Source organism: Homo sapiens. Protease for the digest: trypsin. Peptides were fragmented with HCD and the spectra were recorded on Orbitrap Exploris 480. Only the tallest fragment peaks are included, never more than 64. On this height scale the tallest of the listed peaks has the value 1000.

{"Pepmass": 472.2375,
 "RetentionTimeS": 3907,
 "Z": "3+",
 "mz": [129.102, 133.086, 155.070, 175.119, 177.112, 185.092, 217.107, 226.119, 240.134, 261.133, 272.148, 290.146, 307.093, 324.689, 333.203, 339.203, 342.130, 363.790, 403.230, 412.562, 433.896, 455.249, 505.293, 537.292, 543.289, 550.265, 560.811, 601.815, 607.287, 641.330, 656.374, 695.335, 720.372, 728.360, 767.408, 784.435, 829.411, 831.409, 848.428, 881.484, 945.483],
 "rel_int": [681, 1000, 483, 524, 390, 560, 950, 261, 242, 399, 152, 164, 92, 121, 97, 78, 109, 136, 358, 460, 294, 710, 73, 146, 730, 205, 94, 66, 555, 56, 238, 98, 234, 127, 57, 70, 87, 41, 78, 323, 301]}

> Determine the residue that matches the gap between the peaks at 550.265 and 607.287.
Gap of 57.022 observed, consistent with residue mass 57.021 for glycine (G).

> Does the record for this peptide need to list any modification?
Yes, record oxidation on M9.

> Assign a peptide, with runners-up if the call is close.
{"DPEKPQLGM(+15.99)IDR": 0.99}

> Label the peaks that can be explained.
543.289 = y5-CH4SO, 185.092 = a2, 607.287 = y5, 175.119 = y1, 403.230 = y3, 881.484 = y8-CH4SO, 945.483 = y8, 433.896 = y11(3+), 656.374 = y6-CH4SO, 720.372 = y6, 550.265 = y4, 290.146 = y2, 537.292 = y9(2+), 342.130 = b3, 695.335 = b6, 339.203 = int. PQL, 848.428 = y7, 505.293 = y9-CH4SO(2+), 784.435 = y7-CH4SO, 601.815 = y10(2+), 641.330 = y11-H2O(2+), 831.409 = y7-NH3